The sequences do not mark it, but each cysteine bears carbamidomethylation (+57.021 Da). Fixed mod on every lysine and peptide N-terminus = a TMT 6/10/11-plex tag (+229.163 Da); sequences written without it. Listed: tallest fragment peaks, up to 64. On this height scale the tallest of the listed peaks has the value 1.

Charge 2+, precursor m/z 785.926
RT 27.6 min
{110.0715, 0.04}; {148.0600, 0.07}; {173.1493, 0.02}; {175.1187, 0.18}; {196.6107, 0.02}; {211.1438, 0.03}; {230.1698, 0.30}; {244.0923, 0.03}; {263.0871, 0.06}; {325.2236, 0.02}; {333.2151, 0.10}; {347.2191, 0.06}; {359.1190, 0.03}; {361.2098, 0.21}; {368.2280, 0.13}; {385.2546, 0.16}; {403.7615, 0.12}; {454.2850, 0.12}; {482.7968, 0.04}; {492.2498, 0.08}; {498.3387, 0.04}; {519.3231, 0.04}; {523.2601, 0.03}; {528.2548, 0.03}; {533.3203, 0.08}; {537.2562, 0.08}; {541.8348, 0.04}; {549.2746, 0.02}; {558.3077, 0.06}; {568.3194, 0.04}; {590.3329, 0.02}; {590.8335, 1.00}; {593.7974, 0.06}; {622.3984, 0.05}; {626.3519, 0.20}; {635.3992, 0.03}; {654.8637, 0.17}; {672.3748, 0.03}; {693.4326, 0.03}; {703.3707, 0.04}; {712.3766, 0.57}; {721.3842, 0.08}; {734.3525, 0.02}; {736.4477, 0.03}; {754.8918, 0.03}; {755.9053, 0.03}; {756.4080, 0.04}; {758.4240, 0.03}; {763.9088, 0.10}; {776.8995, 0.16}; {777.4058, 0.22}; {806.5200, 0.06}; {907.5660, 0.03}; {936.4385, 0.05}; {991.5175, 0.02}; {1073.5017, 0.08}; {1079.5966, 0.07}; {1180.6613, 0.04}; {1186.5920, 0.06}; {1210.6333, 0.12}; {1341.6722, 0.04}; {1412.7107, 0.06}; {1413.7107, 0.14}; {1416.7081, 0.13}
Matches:
1. MMGGQTTHLPLR	very high
Modified residues: only the fixed ones; Theoretical neutral mass: 1569.8322 Da; Matched intensity: 35%; Cleavages seen: 9 of 11; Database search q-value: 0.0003; Source protein: Protein translocase subunit SecY (secY, A0A6P1ZH25); Residues: 256-267; Taxon: Oceanidesulfovibrio marinus; Measured neutral mass: 1569.837 Da
Interpreted peaks:
- y1, 175.12
- y3, 385.25
- y4, 498.34
- y5, 635.40
- y6, 736.45
- y10, 1079.60
- y11, 1210.63
- b1, 361.21
- b2, 492.25
- b3, 549.27
- b5, 734.35
- b7, 936.44
- b8, 1073.50
- b8 2+, 537.26
- b9, 1186.59
- b9 2+, 593.80
- y3-NH3, 368.23
- b8-H2O 2+, 528.25
- a1, 333.22
- precursor-NH3 2+, 777.41
- immonium H, 110.07
- intact tag, 230.17

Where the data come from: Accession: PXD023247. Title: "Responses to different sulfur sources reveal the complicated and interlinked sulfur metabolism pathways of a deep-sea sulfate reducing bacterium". The sample was obtained from Oceanidesulfovibrio marinus. A sulfate-reducing bacterium isolated from deep-sea cold seep sediment was grown in sulfate-reducing medium with different added sulfur sources (sulfate, thiosulfate, sulfite, sulfide) or incubated in situ at a cold seep versus the laboratory, and its proteome was compared by TMT-labelled quantitative proteomics. The runs are high-pH reverse-phase fractions of a pooled TMT-labelled peptide mixture. The sample: run type: fraction series; strain: CS1; material: cells. Enzyme: trypsin. Acquisition details: instrument Q Exactive Plus, fragmentation HCD.